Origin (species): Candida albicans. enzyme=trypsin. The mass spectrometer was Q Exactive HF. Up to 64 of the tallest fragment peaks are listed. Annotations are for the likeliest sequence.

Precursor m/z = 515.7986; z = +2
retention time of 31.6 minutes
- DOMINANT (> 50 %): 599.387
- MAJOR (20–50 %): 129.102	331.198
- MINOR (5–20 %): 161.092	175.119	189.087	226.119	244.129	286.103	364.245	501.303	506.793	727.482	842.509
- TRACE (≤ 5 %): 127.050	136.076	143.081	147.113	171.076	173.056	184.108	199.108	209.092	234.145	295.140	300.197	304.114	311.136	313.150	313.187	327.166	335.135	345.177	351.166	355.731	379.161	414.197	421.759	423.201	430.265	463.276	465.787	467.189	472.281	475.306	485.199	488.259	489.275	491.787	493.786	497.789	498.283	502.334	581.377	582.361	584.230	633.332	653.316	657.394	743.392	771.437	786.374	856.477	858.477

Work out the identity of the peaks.
ion	m/z
y5	599.387
y7	842.509
internal DK	244.129
y6	727.482
y6++	364.245
y1	175.119
precursor-H2O++	506.793
b2	189.087
b3-H2O	286.103
a2	161.092
b2-H2O	171.076
y8++	472.281
y4	502.334
y7++	421.759
y5++	300.197
y5-H2O	581.377
b3	304.114
y5-NH3	582.361
b4-H2O	414.197
internal TDK-H2O	327.166
y6-NH3++	355.731
b7	743.392
internal TDK	345.177
internal PT	199.108
b8	856.477
y8-H2O++	463.276

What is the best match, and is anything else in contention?
STDKPTLIR (confident)
Another precursor seems to contribute: GDSNGVAVPSK [z=2] - y1 147.113, b2 173.056, y2 234.145, y3 331.198, y4 430.265, y5 501.303, y7 657.394, y8 771.437